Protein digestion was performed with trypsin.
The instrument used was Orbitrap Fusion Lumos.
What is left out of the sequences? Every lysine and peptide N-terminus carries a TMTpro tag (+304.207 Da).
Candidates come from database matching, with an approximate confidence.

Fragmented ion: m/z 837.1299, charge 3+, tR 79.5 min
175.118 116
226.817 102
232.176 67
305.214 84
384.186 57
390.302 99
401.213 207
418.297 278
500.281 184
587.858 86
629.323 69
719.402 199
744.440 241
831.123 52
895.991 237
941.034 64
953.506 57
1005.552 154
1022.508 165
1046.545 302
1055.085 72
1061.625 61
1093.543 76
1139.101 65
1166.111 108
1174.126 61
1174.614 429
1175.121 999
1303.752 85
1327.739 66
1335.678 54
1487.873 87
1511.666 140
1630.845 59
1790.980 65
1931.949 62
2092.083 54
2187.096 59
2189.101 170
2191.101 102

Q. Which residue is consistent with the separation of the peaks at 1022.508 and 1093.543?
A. A residue mass of 71.037, that of alanine (A), matches the observed gap of 71.035.

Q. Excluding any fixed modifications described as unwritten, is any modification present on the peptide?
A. No reportable modification.

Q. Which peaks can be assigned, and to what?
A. 175.118 = y1 +R | 401.213 = y3 +PE | 500.281 = y4 +V | 629.323 = y5 +E | 1061.625 = y6 +K | 587.858 = y7²⁺ +L | 1303.752 = y8 +E | 1487.873 = y10 +AL | 744.440 = y10²⁺ | 1790.980 = y13 +STD | 895.991 = y13²⁺ | 953.506 = y14²⁺ +D | 2092.083 = y15 +W | 1046.545 = y15²⁺ | 418.297 = b1 +I | 719.402 = b3 +WD | 1022.508 = b6 +STD | 1093.543 = b7 +A | 1335.678 = b9 +LE | 941.034 = b11²⁺ +LK | 1005.552 = b12²⁺ +E | 1055.085 = b13²⁺ +V | 384.186 = y3-NH3 | 390.302 = a1 | 831.123 = precursor-H2O³⁺ | 305.214 = cleaved tag

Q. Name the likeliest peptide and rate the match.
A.
1. IWDSTDALELKEVPER (99%)